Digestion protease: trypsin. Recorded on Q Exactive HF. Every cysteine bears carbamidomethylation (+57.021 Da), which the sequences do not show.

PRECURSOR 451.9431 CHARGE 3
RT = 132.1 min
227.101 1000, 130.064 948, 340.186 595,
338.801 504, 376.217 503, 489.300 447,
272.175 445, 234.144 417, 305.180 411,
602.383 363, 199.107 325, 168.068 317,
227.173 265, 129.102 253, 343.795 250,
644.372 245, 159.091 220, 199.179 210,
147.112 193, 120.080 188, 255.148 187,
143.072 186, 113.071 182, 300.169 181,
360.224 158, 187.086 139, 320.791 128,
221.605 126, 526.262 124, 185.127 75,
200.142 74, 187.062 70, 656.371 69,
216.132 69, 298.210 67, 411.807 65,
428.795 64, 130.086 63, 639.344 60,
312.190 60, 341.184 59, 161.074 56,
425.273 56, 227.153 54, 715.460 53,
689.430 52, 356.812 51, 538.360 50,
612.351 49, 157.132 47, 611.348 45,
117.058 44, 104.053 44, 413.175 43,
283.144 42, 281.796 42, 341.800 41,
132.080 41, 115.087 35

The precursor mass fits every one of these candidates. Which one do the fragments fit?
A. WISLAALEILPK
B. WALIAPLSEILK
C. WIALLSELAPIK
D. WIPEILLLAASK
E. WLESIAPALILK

D fits best. The matched b and y ions number 2 for A, 1 for B, 2 for C, 10 for D and 2 for E.

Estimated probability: 99%
Fragment matches:
- 340.186: IPE internal
- 376.217: y4
- 489.300: y5
- 272.175: a2
- 234.144: y2
- 305.180: y3
- 602.383: y6
- 129.102: y1-H2O
- 159.091: immonium W
- 147.112: y1
- 300.169: b2
- 526.262: b4
- 216.132: y2-H2O
- 298.210: LLA internal
- 130.086: y1-NH3
- 639.344: b5
- 715.460: y7
- 611.348: a5